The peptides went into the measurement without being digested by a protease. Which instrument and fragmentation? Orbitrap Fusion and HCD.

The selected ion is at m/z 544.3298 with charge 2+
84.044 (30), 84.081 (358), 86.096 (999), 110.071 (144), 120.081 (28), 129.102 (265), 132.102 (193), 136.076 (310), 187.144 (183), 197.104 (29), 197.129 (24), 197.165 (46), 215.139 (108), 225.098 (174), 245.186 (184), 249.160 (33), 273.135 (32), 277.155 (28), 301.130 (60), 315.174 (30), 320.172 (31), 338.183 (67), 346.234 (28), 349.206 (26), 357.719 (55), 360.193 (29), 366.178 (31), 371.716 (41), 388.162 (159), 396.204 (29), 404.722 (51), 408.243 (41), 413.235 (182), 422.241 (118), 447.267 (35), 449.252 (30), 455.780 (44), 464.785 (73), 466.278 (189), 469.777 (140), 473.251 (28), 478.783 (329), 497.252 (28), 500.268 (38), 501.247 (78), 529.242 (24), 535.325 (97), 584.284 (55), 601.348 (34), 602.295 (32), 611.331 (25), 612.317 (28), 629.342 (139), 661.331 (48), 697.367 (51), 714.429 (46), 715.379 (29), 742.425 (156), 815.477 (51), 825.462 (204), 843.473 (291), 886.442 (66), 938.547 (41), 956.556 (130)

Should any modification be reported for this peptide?
Modifications to report: none.

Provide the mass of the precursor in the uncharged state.
The expression (m/z − 1.00728) × 2 evaluates to 1086.645 Da.

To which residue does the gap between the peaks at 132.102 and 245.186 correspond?
The interval measures 113.084 and matches leucine or isoleucine (L/I), residue mass 113.084.

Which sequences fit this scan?
KLSHYLTLL
Reliability: 0.99

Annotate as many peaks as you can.
y1+ at 132.102, y2+ at 245.186, y3+ at 346.234, b4+ at 466.278, b5+ at 629.342, b5++ at 315.174, b6+ at 742.425, b6++ at 371.716, b7+ at 843.473, b7++ at 422.241, b8+ at 956.556, b8++ at 478.783, b4-NH3+ at 449.252, b5-H2O+ at 611.331, b5-NH3+ at 612.317, b7-H2O+ at 825.462, b7-H2O++ at 413.235, b8-H2O+ at 938.547, b8-H2O++ at 469.777, a5+ at 601.348, a6+ at 714.429, a7+ at 815.477, precursor-H2O++ at 535.325, internal LT-CO at 187.144, internal SH-CO at 197.104, internal LT-H2O at 197.129, internal LT at 215.139, internal SH at 225.098, internal YL-CO at 249.160, internal HY-CO at 273.135, internal YL at 277.155, internal HY at 301.130, internal LSH-H2O at 320.172, internal LSH at 338.183, internal SHY at 388.162, internal LSHY at 501.247, imm K-NH3 at 84.081, imm L/I at 86.096, imm H at 110.071, imm Y at 136.076

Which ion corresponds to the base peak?
Peak at m/z 86.096, assigned imm L/I: the immonium ion of leucine or isoleucine.